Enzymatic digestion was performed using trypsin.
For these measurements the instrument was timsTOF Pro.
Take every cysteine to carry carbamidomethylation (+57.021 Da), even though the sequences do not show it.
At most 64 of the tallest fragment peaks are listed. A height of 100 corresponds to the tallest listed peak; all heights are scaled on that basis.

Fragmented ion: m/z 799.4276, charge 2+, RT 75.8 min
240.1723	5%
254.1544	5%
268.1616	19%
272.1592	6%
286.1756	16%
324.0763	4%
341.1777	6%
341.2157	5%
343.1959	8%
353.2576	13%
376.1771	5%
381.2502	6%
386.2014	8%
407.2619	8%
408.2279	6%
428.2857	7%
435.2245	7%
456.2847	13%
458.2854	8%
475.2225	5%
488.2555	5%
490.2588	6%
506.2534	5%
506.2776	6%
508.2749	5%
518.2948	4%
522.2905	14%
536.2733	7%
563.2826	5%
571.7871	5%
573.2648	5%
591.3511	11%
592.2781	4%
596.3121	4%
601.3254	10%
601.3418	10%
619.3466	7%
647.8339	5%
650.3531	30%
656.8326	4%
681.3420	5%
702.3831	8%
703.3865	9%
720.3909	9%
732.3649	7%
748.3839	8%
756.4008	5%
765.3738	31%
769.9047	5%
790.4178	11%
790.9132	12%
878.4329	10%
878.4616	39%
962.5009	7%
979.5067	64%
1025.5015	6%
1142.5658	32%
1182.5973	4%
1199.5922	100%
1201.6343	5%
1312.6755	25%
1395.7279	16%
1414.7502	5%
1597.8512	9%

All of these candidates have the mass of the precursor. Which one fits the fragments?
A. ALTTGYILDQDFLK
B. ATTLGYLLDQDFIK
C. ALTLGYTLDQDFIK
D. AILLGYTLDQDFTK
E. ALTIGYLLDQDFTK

C, which is ALTLGYTLDQDFIK. b and y ion matches: 9 for A, 6 for B, 16 for C, 0 for D and 10 for E.

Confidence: near certain, 99%
Ions assigned: b3-H2O = 268.16, int(TLG) = 272.16, b3 = 286.18, b4-H2O = 381.25, y3 = 407.26, a5 = 428.29, int(TLGY) = 435.22, b5 = 456.28, y8^2 = 490.26, y4 = 522.29, y9-NH3^2 = 563.28, y9^2 = 571.79, a6 = 591.35, b6-H2O = 601.34, b6 = 619.35, y11-H2O^2 = 647.83, y5 = 650.35, y11^2 = 656.83, b7-H2O = 702.38, b7 = 720.39, y6 = 765.37, precursor-H2O^2 = 790.42, precursor-NH3^2 = 790.91, y7 = 878.46, y8 = 979.51, y9 = 1142.57, y10 = 1199.59, y11 = 1312.68, y12-H2O = 1395.73, precursor = 1597.85